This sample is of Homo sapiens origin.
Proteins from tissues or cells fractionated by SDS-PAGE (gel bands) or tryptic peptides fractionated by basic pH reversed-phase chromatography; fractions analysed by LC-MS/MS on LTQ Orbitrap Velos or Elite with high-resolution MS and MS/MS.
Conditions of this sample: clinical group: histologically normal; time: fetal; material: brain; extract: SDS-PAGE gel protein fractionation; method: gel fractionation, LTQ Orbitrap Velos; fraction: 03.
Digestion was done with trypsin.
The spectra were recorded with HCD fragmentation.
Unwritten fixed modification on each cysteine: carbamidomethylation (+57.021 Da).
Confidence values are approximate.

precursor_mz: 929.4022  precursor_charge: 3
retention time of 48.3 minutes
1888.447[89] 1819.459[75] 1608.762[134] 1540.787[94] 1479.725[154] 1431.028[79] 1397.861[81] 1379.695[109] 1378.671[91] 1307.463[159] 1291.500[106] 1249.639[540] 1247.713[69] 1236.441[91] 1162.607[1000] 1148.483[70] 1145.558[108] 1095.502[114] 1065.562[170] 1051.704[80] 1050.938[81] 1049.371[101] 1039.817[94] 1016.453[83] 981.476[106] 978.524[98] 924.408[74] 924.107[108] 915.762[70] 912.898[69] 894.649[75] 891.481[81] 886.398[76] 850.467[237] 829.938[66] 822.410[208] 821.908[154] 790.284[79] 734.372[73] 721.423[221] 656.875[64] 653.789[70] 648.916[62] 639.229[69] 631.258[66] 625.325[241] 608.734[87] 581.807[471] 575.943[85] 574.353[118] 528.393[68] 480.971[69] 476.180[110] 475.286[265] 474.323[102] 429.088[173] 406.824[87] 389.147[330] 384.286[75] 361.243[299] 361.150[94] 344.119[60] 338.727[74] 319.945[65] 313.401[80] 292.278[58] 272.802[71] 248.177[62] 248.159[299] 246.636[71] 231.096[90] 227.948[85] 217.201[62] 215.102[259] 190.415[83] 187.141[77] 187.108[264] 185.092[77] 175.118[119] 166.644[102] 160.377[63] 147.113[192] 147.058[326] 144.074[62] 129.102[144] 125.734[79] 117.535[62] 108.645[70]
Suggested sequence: [Carbamyl]-DVMSDETNNEETESPSQEFVNITK
Assignment confidence: 99%
PTMs: carbamylation on the N-terminus; Calculated monoisotopic mass: 2785.1872 Da; Precursor error: -0.9 ppm; Intensity explained: 48%; Backbone bonds with an ion: 17 of 23; Source protein: Microtubule-associated protein 1B (MAP1B, P46821); Residues: 1141-1164; Taxon: Homo sapiens; Measured neutral mass: 2785.185 Da
Identified fragments: 1162.607: y10; 1249.639: y11; 581.807: y10^2; 389.147: b3; 361.243: y3; 248.159: y2; 475.286: y4; 625.325: y11^2; 850.467: y7; 721.423: y6; 147.113: y1; 1065.562: y9; 1307.463: b11; 1479.725: y13; 129.102: y1-H2O; 1608.762: y14; 574.353: y5; 476.180: b4; 1049.371: b9; 978.524: y8; 361.150: a3; 1378.671: y12; 231.096: internal ET; 185.092: internal SP